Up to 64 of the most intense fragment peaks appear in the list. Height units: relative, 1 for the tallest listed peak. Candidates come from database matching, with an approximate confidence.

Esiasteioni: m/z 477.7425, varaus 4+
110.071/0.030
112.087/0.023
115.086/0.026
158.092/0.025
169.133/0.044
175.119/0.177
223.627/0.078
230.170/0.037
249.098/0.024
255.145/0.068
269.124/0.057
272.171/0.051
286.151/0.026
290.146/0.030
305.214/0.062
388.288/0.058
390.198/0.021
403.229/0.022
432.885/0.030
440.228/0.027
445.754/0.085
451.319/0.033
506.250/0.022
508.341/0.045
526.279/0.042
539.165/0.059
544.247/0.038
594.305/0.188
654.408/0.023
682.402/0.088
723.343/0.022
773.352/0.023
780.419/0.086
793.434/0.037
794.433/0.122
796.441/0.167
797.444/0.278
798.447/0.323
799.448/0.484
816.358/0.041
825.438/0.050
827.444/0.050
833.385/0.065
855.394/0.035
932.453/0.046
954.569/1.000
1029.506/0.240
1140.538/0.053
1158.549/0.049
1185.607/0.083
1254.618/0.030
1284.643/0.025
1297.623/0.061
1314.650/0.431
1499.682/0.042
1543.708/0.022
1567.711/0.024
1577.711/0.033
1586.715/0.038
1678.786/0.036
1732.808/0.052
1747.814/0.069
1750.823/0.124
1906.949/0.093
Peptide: [TMTpro]-SSDERPVSGQDRDR (confident)
Mods: a TMTpro tag on the N-terminus; Precursor mass error: -0.5 ppm; Share of listed intensity explained: 29%; Bonds covered: 8 of 13; Stretches of unproven order: S1-D3, S8-D11
Assigned peaks: imm. R-NH3 112.087, y(1)-NH3 158.092, y(1) 175.119, y(3)++ 223.627, y(2) 290.146, whole tag 305.214, b(5)++ 440.228, y(4)-NH3 544.247, b(3) 594.305, b(4) 723.343, y(7)-NH3 816.358, y(7) 833.385, y(8) 932.453, y(9) 1029.506, y(10) 1185.607, y(11)-NH3 1297.623, y(11) 1314.650, y(13)-NH3 1499.682

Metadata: The sample comes from Mus musculus. The protease used was trypsin. The spectra were recorded on Orbitrap Fusion Lumos.